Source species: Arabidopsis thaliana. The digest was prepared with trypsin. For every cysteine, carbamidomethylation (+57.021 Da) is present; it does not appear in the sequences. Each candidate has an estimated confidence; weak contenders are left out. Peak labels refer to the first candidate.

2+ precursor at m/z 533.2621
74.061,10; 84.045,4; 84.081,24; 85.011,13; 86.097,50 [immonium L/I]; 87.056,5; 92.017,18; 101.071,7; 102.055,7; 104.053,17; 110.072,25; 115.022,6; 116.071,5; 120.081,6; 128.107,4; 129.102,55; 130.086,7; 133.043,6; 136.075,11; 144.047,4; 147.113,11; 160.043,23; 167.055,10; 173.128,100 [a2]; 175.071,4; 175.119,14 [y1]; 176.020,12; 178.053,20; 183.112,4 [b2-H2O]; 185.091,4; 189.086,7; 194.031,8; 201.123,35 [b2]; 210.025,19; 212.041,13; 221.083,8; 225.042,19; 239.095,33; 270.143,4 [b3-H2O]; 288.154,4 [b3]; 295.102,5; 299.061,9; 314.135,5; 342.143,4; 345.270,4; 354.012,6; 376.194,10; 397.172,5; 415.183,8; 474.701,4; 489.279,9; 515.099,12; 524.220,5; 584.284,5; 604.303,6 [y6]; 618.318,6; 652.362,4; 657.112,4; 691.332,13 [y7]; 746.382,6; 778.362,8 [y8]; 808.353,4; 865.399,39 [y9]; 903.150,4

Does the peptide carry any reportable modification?
None.

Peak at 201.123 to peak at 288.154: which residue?
Between the peaks lies a gap of 87.031, matching serine (S), for which the residue mass is 87.032.

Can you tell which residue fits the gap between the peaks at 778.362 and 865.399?
Gap of 87.037 observed, consistent with residue mass 87.032 for serine (S).

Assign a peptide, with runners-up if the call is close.
LSSSSSSSPAR
Probability correct: 0.99

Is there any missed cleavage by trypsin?
No.